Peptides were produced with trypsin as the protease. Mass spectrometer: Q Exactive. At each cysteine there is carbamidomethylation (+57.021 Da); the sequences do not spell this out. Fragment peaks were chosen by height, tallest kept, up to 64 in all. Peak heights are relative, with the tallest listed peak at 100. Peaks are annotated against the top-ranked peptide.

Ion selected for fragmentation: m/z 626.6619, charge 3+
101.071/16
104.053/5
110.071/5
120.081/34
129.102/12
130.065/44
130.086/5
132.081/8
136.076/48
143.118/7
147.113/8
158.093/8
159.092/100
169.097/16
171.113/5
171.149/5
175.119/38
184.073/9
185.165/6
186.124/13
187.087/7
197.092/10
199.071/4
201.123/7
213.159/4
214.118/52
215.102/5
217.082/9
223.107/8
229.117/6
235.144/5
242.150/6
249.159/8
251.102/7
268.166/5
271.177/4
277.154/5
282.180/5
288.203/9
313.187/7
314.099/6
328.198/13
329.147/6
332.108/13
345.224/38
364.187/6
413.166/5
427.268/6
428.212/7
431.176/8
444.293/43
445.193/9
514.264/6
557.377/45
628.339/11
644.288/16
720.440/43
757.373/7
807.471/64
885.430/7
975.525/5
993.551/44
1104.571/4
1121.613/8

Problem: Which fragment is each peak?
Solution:
- 101.071: imm. Q
- 136.076: imm. Y
- 143.118: internal GI-CO
- 158.093: y1-NH3
- 159.092: imm. W
- 171.113: internal GI
- 175.119: y1
- 185.165: internal LV-CO
- 186.124: a2
- 197.092: b2-NH3
- 199.071: internal DT-H2O
- 201.123: internal DL-CO
- 213.159: internal LV
- 214.118: b2
- 215.102: internal VD
- 217.082: internal DT
- 223.107: internal SY-CO
- 229.117: internal DL
- 242.150: internal LQ
- 249.159: internal YL-CO
- 251.102: internal SY
- 271.177: y2-NH3
- 277.154: internal YL
- 288.203: y2
- 313.187: b3
- 314.099: internal DTD-H2O
- 328.198: y3-NH3
- 329.147: internal NVD
- 332.108: internal DTD
- 345.224: y3
- 364.187: internal SYL
- 427.268: y4-NH3
- 428.212: b4
- 431.176: internal VDTD
- 444.293: y4
- 445.193: internal DTDL
- 557.377: y5
- 644.288: b6
- 720.440: y6
- 757.373: b7
- 807.471: y7
- 885.430: b8
- 993.551: y8
- 1121.613: y9

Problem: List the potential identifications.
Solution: VNVDTDLQWSYLVGIR
How sure: confident
Runners-up: none